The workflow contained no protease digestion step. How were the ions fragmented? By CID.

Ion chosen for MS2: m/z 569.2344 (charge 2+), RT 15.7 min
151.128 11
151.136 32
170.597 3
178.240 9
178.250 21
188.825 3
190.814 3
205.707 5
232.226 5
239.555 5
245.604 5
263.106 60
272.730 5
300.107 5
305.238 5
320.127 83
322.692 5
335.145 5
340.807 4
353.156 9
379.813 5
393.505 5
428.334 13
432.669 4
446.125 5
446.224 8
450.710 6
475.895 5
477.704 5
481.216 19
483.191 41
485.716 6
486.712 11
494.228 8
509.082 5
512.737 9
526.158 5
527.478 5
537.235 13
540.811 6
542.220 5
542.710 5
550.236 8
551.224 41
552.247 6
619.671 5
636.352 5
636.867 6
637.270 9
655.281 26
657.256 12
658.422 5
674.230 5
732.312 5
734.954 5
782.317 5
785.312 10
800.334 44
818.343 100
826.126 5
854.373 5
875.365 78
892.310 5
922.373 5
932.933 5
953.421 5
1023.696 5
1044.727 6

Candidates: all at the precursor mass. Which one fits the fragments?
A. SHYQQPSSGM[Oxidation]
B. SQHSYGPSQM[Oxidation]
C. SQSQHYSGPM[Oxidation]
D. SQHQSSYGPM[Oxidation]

Result: D, SQHQSSYGPM[Oxidation]. Matched b and y ions: 1 for A, 4 for B, 6 for C and 12 for D.

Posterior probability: 99%
Marked peaks:
- b7, 818.343
- y3, 320.127
- b8, 875.365
- y2, 263.106
- b7-H2O, 800.334
- b5-NH3, 551.224
- y4, 483.191
- b6, 655.281
- b4, 481.216
- parent-CH4SO++, 537.235
- y6, 657.256
- b9++, 486.712
- y7, 785.312
- b6-H2O, 637.270
- b3, 353.156
- b5-H2O, 550.236
- b9-H2O++, 477.704
- y8, 922.373
- b3-H2O, 335.145